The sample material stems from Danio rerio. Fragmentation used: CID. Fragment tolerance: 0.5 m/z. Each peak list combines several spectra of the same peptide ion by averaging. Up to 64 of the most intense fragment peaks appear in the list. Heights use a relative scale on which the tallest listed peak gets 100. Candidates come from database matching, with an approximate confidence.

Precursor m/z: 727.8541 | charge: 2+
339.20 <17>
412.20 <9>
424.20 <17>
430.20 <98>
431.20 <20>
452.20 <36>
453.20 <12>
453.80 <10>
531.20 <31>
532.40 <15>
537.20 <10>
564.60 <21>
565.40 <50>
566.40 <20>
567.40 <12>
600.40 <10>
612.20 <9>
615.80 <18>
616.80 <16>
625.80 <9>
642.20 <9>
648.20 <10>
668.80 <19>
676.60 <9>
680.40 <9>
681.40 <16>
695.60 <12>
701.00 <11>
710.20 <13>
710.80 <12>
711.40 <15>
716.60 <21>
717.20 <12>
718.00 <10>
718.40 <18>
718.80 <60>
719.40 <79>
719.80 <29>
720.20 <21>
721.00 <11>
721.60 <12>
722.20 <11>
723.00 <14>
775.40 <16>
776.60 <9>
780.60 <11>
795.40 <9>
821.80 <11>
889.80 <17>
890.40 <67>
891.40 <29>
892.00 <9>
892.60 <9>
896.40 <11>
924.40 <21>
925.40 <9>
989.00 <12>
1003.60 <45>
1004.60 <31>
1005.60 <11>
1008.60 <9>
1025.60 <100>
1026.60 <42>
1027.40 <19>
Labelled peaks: y4 430.20; y5 +T 531.20; y7 +DE 775.40; y8 +D 890.40; y9 +I 1003.60; b3 +Q(-17.03)IN 339.20; b4 +I 452.20; b5 +I 565.40; b6 +D 680.40; b7 +D 795.40; b8 +E 924.40; b9 +T 1025.60; y4-H2O 412.20; a4 424.20; parent-H2O++ 718.80; y4 isotope 431.20; b4 isotope 453.20; b5 isotope 566.40; y7 isotope 776.60; y8 isotope 891.40; b8 isotope 925.40; y9 isotope 1004.60; b9 isotope 1026.60
Assignment: Q(-17.03)INIIDDETPEGK
Est. probability: 0.99
Other candidates: n/a
Mods: cyclisation to pyroglutamate on Q1
Elemental formula: C62H99N15O25
Cleavages seen: 7 of 12